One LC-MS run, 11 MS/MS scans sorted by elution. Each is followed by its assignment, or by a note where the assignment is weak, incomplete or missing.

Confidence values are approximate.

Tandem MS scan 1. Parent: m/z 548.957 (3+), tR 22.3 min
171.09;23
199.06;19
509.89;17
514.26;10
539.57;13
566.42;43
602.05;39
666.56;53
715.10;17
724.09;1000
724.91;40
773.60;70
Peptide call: VVDEAIN(deam)QVSSQRAK
Probability correct: 0.35
Alternatives: VVDEAINQVSSQ(deam)RAK 0.25; VVDEAINQ(deam)VSSQRAK 0.25
The fragments leave the site open.
Fragment annotation for the first candidate: 171.09 -> a2; 199.06 -> b2; 514.26 -> b5; 566.42 -> y10(2+); 602.05 -> y11(2+); 666.56 -> y12(2+); 724.09 -> y13(2+); 773.60 -> y14(2+)

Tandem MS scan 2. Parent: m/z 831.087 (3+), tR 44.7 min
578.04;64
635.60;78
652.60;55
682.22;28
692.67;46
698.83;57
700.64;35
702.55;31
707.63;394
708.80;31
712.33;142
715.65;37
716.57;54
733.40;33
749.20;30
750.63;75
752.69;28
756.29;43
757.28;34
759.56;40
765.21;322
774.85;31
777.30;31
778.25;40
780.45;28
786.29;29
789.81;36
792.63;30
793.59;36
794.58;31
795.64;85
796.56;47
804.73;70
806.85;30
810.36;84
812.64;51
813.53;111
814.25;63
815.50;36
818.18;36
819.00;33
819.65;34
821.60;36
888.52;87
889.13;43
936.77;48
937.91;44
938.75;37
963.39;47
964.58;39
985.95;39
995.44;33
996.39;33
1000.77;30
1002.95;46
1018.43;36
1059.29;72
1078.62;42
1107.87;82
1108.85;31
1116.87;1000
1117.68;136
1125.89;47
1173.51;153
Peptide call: IEDYVVEN(deam)DRRNSAIPMLDLK
Probability correct: 0.75
Alternatives: IEDYVVENDRRN(deam)SAIPMLDLK 0.15
The fragments leave the site open.
Fragment annotation for the first candidate: 707.63 -> y12(2+); 712.33 -> y18(3+); 765.21 -> y13(2+); 813.53 -> y14-H2O(2+); 888.52 -> b15(2+); 963.39 -> b8; 1116.87 -> b19(2+); 1173.51 -> b20(2+)

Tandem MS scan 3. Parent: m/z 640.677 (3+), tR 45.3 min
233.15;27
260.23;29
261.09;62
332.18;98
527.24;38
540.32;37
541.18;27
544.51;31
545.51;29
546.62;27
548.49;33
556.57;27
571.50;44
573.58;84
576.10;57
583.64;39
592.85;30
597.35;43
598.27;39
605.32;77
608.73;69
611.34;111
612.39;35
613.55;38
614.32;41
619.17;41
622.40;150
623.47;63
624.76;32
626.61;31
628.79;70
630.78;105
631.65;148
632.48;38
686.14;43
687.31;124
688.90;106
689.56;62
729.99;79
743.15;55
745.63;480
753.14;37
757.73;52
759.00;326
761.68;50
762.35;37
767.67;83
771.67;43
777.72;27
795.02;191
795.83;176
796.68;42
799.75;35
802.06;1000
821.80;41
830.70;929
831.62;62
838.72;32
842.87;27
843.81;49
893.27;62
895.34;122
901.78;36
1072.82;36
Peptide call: MEAVLDNPYILITD(cam)KK
Probability correct: 0.25
Alternatives: MEAVLDNPYILITDK(cam)K 0.10
The fragments leave the site open.
Fragment annotation for the first candidate: 233.15 -> a2; 261.09 -> b2; 332.18 -> b3; 622.40 -> y10-H2O(2+); 630.78 -> b11(2+); 631.65 -> y10(2+); 687.31 -> b12(2+); 688.90 -> y11(2+); 745.63 -> y12(2+); 795.02 -> y13(2+); 830.70 -> y14(2+); 895.34 -> y15(2+)

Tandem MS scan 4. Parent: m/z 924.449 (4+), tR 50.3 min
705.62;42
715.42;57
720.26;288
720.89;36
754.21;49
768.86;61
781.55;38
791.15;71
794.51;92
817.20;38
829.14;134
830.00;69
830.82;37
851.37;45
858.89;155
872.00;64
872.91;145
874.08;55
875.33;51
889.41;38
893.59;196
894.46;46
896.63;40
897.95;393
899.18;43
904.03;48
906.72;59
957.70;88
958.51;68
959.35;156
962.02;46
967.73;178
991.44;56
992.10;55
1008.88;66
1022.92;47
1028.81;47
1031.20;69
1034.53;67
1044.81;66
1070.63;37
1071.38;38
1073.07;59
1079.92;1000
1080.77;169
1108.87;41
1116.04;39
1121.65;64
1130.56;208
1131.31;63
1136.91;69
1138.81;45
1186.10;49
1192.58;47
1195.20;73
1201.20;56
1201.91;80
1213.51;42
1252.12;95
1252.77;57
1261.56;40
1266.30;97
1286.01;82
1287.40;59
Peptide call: FDSEDEAVDIANETPFGLSGAVHTSNLERGVAFAK isolated at M+1
Probability correct: 0.55
Alternatives: FDSEDEAVDIANETPFGLSGAVHTSN(deam)LERGVAFAK 0.20
Fragment annotation for the first candidate: 720.26 -> y21(3+); 794.51 -> b7; 829.14 -> y16(2+) or y24-H2O(3+); 858.89 -> y25(3+); 872.91 -> y17(2+); 893.59 -> b8; 894.46 -> b8 13C; 957.70 -> y19(2+); 967.73 -> y28(3+); 1079.92 -> y21(2+); 1130.56 -> y22(2+); 1201.91 -> b23(2+); 1252.12 -> b24(2+) or y24(2+)

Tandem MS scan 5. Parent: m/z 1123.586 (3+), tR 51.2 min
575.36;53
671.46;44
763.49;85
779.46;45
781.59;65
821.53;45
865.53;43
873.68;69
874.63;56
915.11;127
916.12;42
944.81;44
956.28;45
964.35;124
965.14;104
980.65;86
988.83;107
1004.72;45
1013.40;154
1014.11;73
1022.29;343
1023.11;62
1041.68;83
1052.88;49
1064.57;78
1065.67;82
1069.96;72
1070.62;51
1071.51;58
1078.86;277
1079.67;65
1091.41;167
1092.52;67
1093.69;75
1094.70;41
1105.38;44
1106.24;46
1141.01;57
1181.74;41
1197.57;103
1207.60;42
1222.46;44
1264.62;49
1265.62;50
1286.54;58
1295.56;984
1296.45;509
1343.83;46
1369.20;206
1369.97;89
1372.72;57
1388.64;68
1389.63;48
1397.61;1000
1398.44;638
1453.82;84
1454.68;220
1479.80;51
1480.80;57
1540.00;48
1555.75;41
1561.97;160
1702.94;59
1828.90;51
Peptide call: FVSQIGFPVIVRPAYTLGGTGGGIC(cam)SN(deam)ETELK
Probability correct: 0.75
Alternatives: none in contention
Fragment annotation: 575.36 -> b5; 779.46 -> b7; 821.53 -> y7; 1013.40 -> y20(2+); 1041.68 -> y30(3+); 1070.62 -> b10-H2O; 1071.51 -> b10-NH3; 1091.41 -> y21(2+); 1141.01 -> y22(2+); 1197.57 -> y23(2+); 1265.62 -> y12; 1295.56 -> y25(2+); 1343.83 -> b12; 1369.20 -> y26(2+); 1397.61 -> y27(2+); 1454.68 -> y28(2+); 1480.80 -> y15; 1561.97 -> y30(2+)

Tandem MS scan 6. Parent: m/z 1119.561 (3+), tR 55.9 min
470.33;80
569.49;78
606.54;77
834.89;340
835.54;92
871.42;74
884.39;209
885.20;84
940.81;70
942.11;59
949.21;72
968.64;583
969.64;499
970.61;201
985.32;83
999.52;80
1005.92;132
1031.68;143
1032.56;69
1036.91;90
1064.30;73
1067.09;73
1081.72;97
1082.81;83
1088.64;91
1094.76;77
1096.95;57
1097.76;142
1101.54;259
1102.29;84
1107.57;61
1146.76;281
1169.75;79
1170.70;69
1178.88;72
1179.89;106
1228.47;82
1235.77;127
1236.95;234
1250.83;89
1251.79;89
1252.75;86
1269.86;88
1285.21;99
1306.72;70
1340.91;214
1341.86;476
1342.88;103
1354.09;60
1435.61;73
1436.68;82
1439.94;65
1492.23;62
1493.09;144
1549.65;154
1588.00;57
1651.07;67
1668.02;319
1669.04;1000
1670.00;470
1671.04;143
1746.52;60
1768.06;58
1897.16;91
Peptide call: YN(deam)QLLRIEDQLAETAQYHGINSFYNLNK
Probability correct: 0.45
Alternatives: YNQ(deam)LLRIEDQLAETAQYHGINSFYNLNK 0.30
The fragments leave the site open.
Fragment annotation for the first candidate: 470.33 -> y4-H2O; 834.89 -> y14(2+); 999.52 -> y8; 1031.68 -> b8; 1032.56 -> b8 13C; 1146.76 -> b9; 1169.75 -> y10; 1170.70 -> y10 13C; 1179.89 -> b20(2+); 1228.47 -> y21(2+) or b21-NH3(2+); 1236.95 -> b21(2+); 1306.72 -> y11; 1435.61 -> b24(2+); 1492.23 -> b25(2+); 1588.00 -> b13; 1651.07 -> y14-H2O; 1669.04 -> y14; 1670.00 -> y14 13C

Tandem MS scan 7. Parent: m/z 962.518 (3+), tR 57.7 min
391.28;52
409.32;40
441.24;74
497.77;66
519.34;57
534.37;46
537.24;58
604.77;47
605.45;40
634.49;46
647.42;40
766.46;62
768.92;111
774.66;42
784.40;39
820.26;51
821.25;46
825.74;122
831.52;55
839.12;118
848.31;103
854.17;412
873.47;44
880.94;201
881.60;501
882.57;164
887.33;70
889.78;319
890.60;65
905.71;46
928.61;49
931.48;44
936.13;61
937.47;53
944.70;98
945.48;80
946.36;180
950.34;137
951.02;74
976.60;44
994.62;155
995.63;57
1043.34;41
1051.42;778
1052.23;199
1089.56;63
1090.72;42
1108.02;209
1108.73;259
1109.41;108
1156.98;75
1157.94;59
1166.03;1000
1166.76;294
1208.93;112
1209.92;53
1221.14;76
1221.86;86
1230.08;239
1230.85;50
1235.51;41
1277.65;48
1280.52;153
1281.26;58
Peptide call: EPVTQDNPLLQ(deam)LDNVTLLPHIGSATAK
Probability correct: 0.35
Alternatives: EPVTQDN(deam)PLLQLDNVTLLPHIGSATAK 0.25; EPVTQDNPLLQLDN(deam)VTLLPHIGSATAK 0.25
The fragments leave the site open.
Fragment annotation for the first candidate: 409.32 -> b4-H2O; 534.37 -> y6; 647.42 -> y7; 768.92 -> y15(2+); 825.74 -> y16(2+); 854.17 -> y24(3+); 881.60 -> y9 or b8; 889.78 -> b16(2+) or y17(2+); 994.62 -> y10 or b9; 1051.42 -> b19(2+) or y20(2+); 1108.73 -> y21(2+); 1166.03 -> y22(2+); 1208.93 -> y12; 1209.92 -> y12 13C; 1230.08 -> y23(2+)

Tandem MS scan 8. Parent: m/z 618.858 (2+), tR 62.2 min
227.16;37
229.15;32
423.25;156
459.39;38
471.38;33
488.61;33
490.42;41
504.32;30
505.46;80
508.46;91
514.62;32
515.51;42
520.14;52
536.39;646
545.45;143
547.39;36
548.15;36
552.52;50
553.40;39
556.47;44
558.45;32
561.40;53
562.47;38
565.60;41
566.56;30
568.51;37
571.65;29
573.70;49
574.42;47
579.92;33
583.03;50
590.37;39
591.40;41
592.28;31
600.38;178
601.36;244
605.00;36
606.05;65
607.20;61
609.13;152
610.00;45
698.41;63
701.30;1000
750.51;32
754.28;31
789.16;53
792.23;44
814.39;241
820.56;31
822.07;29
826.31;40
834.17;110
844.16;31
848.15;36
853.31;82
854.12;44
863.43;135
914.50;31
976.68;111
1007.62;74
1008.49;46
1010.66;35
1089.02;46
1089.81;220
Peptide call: ILPVLPDDLIE
Probability correct: 0.99
Alternatives: none in contention
Peptide ends: one end was not made by the enzyme | Residues the ladder does not order: P3-V4, P6-D8
Fragment annotation: 227.16 -> b2; 423.25 -> b4; 536.39 -> b5; 701.30 -> y6; 814.39 -> y7; 863.43 -> b8; 976.68 -> b9; 1089.81 -> b10

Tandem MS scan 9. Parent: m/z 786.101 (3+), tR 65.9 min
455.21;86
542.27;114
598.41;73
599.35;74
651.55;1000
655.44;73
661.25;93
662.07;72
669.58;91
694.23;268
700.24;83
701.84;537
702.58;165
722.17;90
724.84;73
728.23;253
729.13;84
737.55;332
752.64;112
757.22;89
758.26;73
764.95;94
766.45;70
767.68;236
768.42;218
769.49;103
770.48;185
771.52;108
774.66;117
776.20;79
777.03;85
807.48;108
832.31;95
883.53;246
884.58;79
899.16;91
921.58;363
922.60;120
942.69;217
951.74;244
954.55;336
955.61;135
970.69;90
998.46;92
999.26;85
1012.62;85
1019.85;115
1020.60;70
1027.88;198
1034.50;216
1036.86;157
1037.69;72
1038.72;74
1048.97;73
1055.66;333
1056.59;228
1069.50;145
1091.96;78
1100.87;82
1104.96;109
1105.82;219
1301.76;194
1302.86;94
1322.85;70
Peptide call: GVQGISDLIATPGLINLDFADVK
Probability correct: 0.99
Alternatives: none in contention
Peptide ends: one end was not made by the enzyme | Residues the ladder does not order: G1-V2, G4-I5, D7-L8, P12-L14, D18-V22
Fragment annotation: 455.21 -> b5; 542.27 -> b6; 651.55 -> y12(2+); 701.84 -> y13(2+); 737.55 -> y14(2+); 766.45 -> b16-H2O(2+); 770.48 -> b8; 771.52 -> b8 13C; 807.48 -> y7; 832.31 -> b17(2+); 883.53 -> b9; 884.58 -> b9 13C; 899.16 -> y17-H2O(2+); 921.58 -> y8; 922.60 -> y8 13C; 942.69 -> y18-H2O(2+); 951.74 -> y18(2+); 954.55 -> b10; 955.61 -> b10 13C; 1034.50 -> y9; 1036.86 -> y20(2+); 1055.66 -> b11; 1056.59 -> b11 13C; 1100.87 -> y21(2+); 1105.82 -> b22(2+); 1301.76 -> y12; 1302.86 -> y12 13C; 1322.85 -> b14

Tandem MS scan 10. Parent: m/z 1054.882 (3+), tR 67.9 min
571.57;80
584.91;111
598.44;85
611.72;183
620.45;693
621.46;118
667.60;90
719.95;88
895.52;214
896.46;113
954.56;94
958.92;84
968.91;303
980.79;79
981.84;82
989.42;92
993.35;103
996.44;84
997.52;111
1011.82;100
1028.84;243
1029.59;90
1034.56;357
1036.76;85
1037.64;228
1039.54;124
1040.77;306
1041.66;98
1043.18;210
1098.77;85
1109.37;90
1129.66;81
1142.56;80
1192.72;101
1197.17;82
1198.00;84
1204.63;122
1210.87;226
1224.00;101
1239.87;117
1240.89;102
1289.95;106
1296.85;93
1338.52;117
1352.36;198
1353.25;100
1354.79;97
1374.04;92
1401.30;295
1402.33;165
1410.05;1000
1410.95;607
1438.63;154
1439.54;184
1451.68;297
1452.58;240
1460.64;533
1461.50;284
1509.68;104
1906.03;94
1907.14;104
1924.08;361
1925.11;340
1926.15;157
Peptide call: EQ(deam)IEQAVRQILEAIGEDPNREGLLDTPK
Probability correct: 0.60
Alternatives: EQIEQAVRQ(deam)ILEAIGEDPNREGLLDTPK 0.20; EQIEQ(deam)AVRQILEAIGEDPNREGLLDTPK 0.10
The fragments leave the site open.
Fragment annotation for the first candidate: 620.45 -> y11(2+); 719.95 -> b12(2+); 968.91 -> y26(3+); 1028.84 -> y9; 1040.77 -> y19(2+); 1142.56 -> y10; 1210.87 -> b21(2+); 1239.87 -> y11; 1240.89 -> y11 13C; 1352.36 -> b24(2+); 1354.79 -> y12; 1410.05 -> b25(2+); 1460.64 -> b26(2+); 1906.03 -> b17-H2O; 1907.14 -> b17-H2O 13C; 1924.08 -> b17; 1925.11 -> b17 13C

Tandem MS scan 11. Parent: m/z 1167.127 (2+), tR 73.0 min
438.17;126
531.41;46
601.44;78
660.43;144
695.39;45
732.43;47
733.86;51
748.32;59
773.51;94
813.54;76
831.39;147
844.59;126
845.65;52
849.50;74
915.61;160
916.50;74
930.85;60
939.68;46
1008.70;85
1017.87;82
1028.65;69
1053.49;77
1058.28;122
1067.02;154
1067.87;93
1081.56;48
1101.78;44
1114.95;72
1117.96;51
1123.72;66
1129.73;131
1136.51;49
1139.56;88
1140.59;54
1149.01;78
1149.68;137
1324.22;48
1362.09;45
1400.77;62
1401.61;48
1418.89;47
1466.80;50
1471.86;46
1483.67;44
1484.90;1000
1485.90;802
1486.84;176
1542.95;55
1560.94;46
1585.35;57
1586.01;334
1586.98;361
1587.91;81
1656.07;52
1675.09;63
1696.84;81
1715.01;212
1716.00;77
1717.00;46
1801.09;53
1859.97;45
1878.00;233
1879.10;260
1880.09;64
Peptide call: SIVGVYETPQ(deam)ETIAAIEGLLTK
Probability correct: 0.95
Alternatives: none in contention
Residues the ladder does not order: G4-V5, P9-E11, G18-K22
Fragment annotation: 438.17 -> b5-H2O; 531.41 -> y5; 601.44 -> b6-H2O; 660.43 -> y6; 748.32 -> b7; 773.51 -> y7; 831.39 -> b8-H2O; 844.59 -> y8; 845.65 -> y8 13C; 849.50 -> b8; 915.61 -> y9; 916.50 -> y9 13C; 939.68 -> y17(2+); 1008.70 -> y19-H2O(2+); 1017.87 -> y19(2+); 1028.65 -> y10; 1058.28 -> y20-H2O(2+); 1067.02 -> y20(2+); 1123.72 -> y21(2+); 1129.73 -> y11; 1400.77 -> b13-H2O; 1401.61 -> b13-H2O 13C; 1418.89 -> b13; 1466.80 -> y14-H2O; 1471.86 -> b14-H2O; 1484.90 -> y14; 1485.90 -> y14 13C; 1542.95 -> b15-H2O; 1560.94 -> b15; 1586.01 -> y15; 1586.98 -> y15 13C; 1715.01 -> y16; 1716.00 -> y16 13C; 1878.00 -> y17; 1879.10 -> y17 13C

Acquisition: The biological source of the sample is Bacillus subtilis subsp. subtilis str. 168. Sample details: strain: 168 trp+; material: cells (intracellular proteins); extract: Lys-C digest; method: LTQ Orbitrap Elite, CID. The method of fragmentation was CID. Fragments were measured at unit resolution, so match them within 0.5 m/z.